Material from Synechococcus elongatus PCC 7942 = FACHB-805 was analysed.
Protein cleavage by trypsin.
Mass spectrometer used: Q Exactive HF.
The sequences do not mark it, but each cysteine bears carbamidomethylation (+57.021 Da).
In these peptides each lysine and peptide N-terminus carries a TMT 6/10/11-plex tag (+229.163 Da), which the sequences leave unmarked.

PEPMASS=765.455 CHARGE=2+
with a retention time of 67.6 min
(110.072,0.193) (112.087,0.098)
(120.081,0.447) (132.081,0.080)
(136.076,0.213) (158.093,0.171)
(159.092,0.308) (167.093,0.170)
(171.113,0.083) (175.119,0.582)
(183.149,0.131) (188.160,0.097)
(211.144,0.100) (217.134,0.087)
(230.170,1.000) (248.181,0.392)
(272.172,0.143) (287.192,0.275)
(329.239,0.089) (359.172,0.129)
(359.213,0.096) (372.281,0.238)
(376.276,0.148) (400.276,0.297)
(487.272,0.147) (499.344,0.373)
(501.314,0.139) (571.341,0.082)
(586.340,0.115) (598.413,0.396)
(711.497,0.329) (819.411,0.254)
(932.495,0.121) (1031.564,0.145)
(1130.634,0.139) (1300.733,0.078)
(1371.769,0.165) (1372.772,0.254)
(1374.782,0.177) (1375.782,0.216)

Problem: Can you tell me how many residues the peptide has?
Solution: 12 amino acid residues.

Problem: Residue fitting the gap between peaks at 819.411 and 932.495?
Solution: Spacing 113.084 -> leucine or isoleucine (L/I), residue mass 113.084.

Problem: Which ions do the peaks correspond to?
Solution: 230.170 is intact tag, 175.119 is y1, 120.081 is F immonium, 598.413 is b4, 499.344 is b3, 711.497 is b5, 400.276 is b2, 287.192 is b1, 819.411 is y7, 372.281 is a2, 158.093 is y1-NH3, 1031.564 is y9, 1130.634 is y10, 183.149 is internal-LP-CO, 359.172 is internal-PFN, 932.495 is y8, 211.144 is internal-LP, 112.087 is R-NH3 immonium

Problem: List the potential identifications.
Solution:
  GIVVLPFNAQSR | almost certain

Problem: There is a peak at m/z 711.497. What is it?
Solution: The signal at m/z 711.497 corresponds to b5, namely the first 5 residues (GIVVL), charge 1+.

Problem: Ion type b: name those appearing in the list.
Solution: b1, b2, b3, b4 and b5.

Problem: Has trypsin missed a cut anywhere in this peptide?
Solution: No, none.